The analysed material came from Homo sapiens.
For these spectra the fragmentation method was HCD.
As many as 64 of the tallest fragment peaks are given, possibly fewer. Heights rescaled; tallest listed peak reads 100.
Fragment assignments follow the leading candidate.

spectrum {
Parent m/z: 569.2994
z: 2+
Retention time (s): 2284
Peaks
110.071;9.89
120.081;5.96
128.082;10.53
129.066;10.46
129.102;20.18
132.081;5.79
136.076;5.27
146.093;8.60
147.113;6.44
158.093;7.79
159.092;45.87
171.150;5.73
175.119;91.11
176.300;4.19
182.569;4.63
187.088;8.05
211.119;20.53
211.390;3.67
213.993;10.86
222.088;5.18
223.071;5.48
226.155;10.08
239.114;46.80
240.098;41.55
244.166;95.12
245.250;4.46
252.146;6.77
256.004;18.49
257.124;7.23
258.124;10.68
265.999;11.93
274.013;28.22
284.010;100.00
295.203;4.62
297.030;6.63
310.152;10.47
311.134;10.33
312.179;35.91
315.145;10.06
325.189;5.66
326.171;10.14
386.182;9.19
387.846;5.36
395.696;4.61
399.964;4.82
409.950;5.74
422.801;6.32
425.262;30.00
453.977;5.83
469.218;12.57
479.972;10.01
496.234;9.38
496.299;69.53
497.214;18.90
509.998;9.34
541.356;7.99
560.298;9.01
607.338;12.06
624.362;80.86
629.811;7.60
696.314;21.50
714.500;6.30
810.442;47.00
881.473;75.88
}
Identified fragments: 110.071 = immonium H | 158.093 = y1-NH3 | 159.092 = immonium W | 175.119 = y1 | 239.114 = b2-H2O | 240.098 = b2-NH3 | 257.124 = b2 | 258.124 = internal AW | 310.152 = b3-H2O | 311.134 = b3-NH3 | 312.179 = y2 | 315.145 = internal WQ | 386.182 = internal QAW | 425.262 = y3 | 496.234 = b4-H2O | 496.299 = y4 | 497.214 = b4-NH3 | 560.298 = p-H2O++ | 607.338 = y5-NH3 | 624.362 = y5 | 696.314 = b6-NH3 | 810.442 = y6 | 881.473 = y7
Candidate peptides:
* QQAWQALHR	99%
Chemical formula: C50H76N18O13
Bonds covered: 7 of 8
Source protein: Polyamine-modulated factor 1 (PMF1, Q6P1K2)
Location: 184-192
Precursor neutral mass: 1136.584 Da
Stretches of unproven order: none